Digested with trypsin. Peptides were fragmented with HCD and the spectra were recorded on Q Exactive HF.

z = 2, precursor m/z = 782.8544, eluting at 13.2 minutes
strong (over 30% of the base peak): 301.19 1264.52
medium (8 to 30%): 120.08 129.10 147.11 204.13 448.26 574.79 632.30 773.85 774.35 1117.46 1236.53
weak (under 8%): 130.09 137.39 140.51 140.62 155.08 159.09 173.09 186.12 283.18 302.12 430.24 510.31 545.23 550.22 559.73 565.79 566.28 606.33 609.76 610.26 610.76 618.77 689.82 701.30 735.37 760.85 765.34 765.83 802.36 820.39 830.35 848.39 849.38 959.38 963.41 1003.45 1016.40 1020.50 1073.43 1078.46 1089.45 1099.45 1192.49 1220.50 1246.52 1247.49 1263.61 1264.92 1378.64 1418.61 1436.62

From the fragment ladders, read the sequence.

Precursor record: m/z 782.8544 | charge 2+ | neutral mass 1563.694 Da.

From the C-terminus, the y series, with water plus one proton (19.018) as its origin:
y1 147.11: +128.09 = K
y2 204.13: +57.02 = G
y3 301.19: +97.06 = P
y4 448.26: +147.07 = F
y6 606.33: +158.07 = a gap that fits A + S, or G + T (order open)
y7 735.37: +129.04 = E
y9 1020.50: +285.13 = a gap that fits E + R, or V + W (order open)
Spacing between the final y ion and MH+: 544.20 = a gap (residues unknown)

Here is the b series, read from the N-terminus and starting from a proton (1.007):
b2 302.12: +301.11 = a gap that fits D + W (order open)
b ion 701.30: +399.18 = a gap (residues unknown)
b ion 830.35: +129.05 = E
b ion 959.38: +129.03 = E
b ion 1016.40: +57.02 = G
b ion 1117.46: +101.06 = T
b ion 1264.52: +147.06 = F
b ion 1418.61: +154.09 = a gap that fits G + P (order open)
Taking water and the last b ion from MH+ leaves 128.08 = K

Joining the ladders at b 302.12 and y 1020.50: 243.09 = a gap that fits D + Q, or E + N, or G + W (order open)
Joining the ladders at b 701.30 and y 1020.50: 156.09 = R

What the steps support is [301.11 Da][243.09 Da]REEGTFPGK; they leave the rest open.

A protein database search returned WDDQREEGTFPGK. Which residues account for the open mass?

- WD: calculated 301.106, observed 301.11
- DQ: calculated 243.086, observed 243.09
Its calculated mass is 1563.695 Da, and the precursor gives 1563.694.

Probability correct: 99%
Explained peaks: 301.19 y3, 1264.52 b10, 1236.53 a10, 774.35 precursor-NH3++, 574.79 y10++, 147.11 y1, 204.13 y2, 1117.46 b9, 632.30 y11++, 129.10 y1-H2O, 773.85 precursor-H2O++, 448.26 y4, 120.08 imm F, 283.18 y3-H2O, 159.09 imm W, 959.38 b7, 1246.52 b10-H2O, 606.33 y6, 130.09 y1-NH3, 1247.49 b10-NH3, 1418.61 b12, 1099.45 b9-H2O, 186.12 y2-H2O, 689.82 y12++, 830.35 b6, 550.22 b9-H2O++, 701.30 b5, 155.08 int(PG), 1089.45 a9, 565.79 y10-H2O++, 566.28 y10-NH3++, 1016.40 b8, 735.37 y7, 1263.61 y11, 430.24 y4-H2O, 1020.50 y9, 1378.64 y12, 302.12 b2